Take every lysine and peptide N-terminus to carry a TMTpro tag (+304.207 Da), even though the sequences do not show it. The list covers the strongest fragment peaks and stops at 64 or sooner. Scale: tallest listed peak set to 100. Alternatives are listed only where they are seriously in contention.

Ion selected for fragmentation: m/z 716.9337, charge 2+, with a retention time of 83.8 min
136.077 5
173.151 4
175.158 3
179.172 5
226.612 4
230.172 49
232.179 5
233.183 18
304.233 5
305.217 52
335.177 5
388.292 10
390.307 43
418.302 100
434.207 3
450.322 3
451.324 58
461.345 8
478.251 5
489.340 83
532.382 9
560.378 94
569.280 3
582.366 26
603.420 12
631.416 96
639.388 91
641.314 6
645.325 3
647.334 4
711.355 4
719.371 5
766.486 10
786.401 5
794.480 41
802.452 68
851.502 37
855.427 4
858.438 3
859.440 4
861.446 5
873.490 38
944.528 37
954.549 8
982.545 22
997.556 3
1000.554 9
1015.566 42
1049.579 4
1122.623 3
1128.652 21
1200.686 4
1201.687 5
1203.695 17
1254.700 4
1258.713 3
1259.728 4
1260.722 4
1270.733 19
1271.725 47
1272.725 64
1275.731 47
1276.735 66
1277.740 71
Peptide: LAAAYGMK
Assignment confidence: 99%
Close rivals: -
Elemental formula: C53[13C]14H111N11[15N]4O16S; Monoisotopic mass: 1431.8405 Da; Precursor mass error: +8.6 ppm; Share of listed intensity explained: 64%; Protein match: Ras-related protein Rab-39B (Rab39b, Q8BHC1); Protein's organism: Mus musculus; Measured neutral mass: 1431.853 Da; Stretches of unproven order: none
Marked peaks: 418.302 b1 | 631.416 b4 | 560.378 b3 | 639.388 y3 | 489.340 b2 | 802.452 y4 | 451.324 y1 | 305.217 intact tag | 390.307 a1 | 1015.566 y7 | 794.480 b5 | 873.490 y5 | 851.502 b6 | 944.528 y6 | 582.366 y2 | 982.545 b7 | 603.420 a4 | 766.486 a5 | 532.382 a3 | 954.549 a7 | 461.345 a2 | 136.077 immonium Y

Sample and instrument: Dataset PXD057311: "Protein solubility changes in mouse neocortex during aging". The specimen is from Mus musculus. Conditions of this sample: run type: fraction series; material: neocortex; fraction: basic pH fraction 30. Cleavage enzyme: trypsin. Setup: Orbitrap Exploris 480, HCD.